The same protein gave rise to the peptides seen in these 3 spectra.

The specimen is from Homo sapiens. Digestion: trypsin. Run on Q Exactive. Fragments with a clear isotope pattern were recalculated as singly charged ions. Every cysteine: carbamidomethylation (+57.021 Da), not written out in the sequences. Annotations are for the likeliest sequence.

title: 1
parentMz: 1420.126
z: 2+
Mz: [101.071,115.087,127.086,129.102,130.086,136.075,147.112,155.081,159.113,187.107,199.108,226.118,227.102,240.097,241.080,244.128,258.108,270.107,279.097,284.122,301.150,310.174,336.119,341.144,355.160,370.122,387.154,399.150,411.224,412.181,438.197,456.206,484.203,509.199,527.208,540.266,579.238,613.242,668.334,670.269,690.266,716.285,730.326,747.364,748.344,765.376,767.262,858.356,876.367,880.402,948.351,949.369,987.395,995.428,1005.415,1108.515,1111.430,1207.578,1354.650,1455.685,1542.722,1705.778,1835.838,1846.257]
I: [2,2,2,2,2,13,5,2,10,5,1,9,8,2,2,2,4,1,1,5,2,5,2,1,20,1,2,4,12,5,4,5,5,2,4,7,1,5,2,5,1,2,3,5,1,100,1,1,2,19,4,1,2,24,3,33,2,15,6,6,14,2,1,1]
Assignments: 101.071 Imm-Q | 127.086 internal GP-CO | 129.102 y1-H2O | 130.086 y1-NH3 | 136.075 Imm-Y | 147.112 y1 | 155.081 internal GP | 159.113 a2 | 187.107 b2 | 199.108 internal PE-CO | 226.118 internal PQ | 227.102 internal PE | 240.097 internal EQ-H2O | 258.108 internal EQ | 270.107 internal DGP | 279.097 internal YD | 284.122 internal GPE | 310.174 y2 | 336.119 internal YDG | 341.144 internal DPQ | 355.160 internal PEQ | 399.150 internal DGPE | 411.224 y3 | 412.181 internal GPEQ | 456.206 internal PQET | 484.203 internal PEQE | 540.266 y4 | 613.242 internal PEQEE | 747.364 y6-H2O | 748.344 y6-NH3 | 765.376 y6 | 858.356 b8-H2O | 876.367 b8 | 880.402 y7 | 987.395 b9-H2O | 995.428 y8 | 1005.415 b9 | 1108.515 y9 | 1207.578 y10 | 1354.650 y11 | 1455.685 y12 | 1542.722 y13 | 1705.778 y14
Best candidate: SVYDGPEQEEYSTFVIDDPQETYK (very strong)

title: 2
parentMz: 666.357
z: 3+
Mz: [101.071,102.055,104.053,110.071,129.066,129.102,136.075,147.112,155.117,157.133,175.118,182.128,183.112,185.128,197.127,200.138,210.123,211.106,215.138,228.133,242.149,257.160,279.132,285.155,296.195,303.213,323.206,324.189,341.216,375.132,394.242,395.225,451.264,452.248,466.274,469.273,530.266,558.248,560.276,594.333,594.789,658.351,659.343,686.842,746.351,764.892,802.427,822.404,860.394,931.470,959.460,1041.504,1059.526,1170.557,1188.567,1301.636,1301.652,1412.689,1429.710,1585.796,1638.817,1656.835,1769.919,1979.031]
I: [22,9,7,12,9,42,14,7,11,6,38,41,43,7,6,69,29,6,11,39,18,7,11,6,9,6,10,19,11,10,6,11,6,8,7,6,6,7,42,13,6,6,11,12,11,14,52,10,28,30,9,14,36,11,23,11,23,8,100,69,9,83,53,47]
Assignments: 101.071 a1 | 102.055 Imm-E | 110.071 Imm-H | 129.066 internal AG | 136.075 Imm-Y | 157.133 internal IA-CO | 175.118 y1 | 185.128 internal IA | 200.138 a2 | 210.123 b2-H2O | 211.106 b2-NH3 | 228.133 b2 | 242.149 internal IAG | 285.155 internal AGVG | 303.213 y2 | 323.206 b3-H2O | 324.189 b3-NH3 | 341.216 b3 | 394.242 b4-H2O | 395.225 b4-NH3 | 451.264 b5-H2O | 452.248 b5-NH3 | 466.274 y3 | 469.273 b5 | 530.266 y8(2+) | 594.333 y4 | 594.789 y9(2+) | 686.842 y11(2+) | 764.892 y13(2+) | 802.427 y6 | 931.470 y7 | 1059.526 y8 | 1170.557 y9-H2O | 1188.567 y9 | 1301.652 y10 | 1412.689 y12-NH3 | 1429.710 y12 | 1585.796 y14 | 1638.817 y15-H2O | 1656.835 y15 | 1769.919 y16
Best candidate: QVIAGVGALEQEHAQYKR (very strong)

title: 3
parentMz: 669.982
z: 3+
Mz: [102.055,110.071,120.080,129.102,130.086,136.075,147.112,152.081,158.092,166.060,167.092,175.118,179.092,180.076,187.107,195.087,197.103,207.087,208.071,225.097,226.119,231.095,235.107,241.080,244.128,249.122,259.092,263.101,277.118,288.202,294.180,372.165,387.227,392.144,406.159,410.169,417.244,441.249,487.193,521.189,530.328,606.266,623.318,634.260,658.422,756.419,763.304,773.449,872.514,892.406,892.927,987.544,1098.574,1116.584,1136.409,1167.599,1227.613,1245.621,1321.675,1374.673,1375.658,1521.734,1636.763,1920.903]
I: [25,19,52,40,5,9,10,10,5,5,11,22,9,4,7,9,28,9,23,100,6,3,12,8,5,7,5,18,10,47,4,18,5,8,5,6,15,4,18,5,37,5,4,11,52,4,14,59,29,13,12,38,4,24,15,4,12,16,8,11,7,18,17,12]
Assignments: 102.055 Imm-E | 110.071 Imm-H | 120.080 Imm-F | 158.092 y1-NH3 | 175.118 y1 | 197.103 a2 | 207.087 b2-H2O | 225.097 b2 | 231.095 internal EE-CO | 235.107 internal FD-CO | 241.080 internal EE-H2O | 244.128 internal DK | 249.122 internal FE-CO | 259.092 internal EE | 263.101 internal FD | 277.118 internal FE | 288.202 y2 | 372.165 b3 | 387.227 y6(2+) | 392.144 internal DFE | 406.159 internal FEE | 410.169 internal FDF | 417.244 y3 | 487.193 b4 | 521.189 internal DFEE | 530.328 y4 | 606.266 a5 | 623.318 y10(2+) | 634.260 b5 | 658.422 y5 | 756.419 y6-NH3 | 763.304 b6 | 773.449 y6 | 872.514 y7 | 987.544 y8 | 1098.574 y9-H2O | 1116.584 y9 | 1136.409 b9 | 1227.613 y10-H2O | 1245.621 y10 | 1374.673 y11 | 1521.734 y12 | 1636.763 y13 | 1920.903 y15
Best candidate: SHFDFEEEDVDKLEIR (very strong)

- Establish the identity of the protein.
  Ras GTPase-activating protein 3 (RASA3, Q14644).

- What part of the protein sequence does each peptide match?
  SHFDFEEEDVDKLEIR (212-227), SVYDGPEQEEYSTFVIDDPQETYK (755-778), QVIAGVGALEQEHAQYKR (782-799).

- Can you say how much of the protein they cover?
  Coverage by residue: 58 of 834 (7%).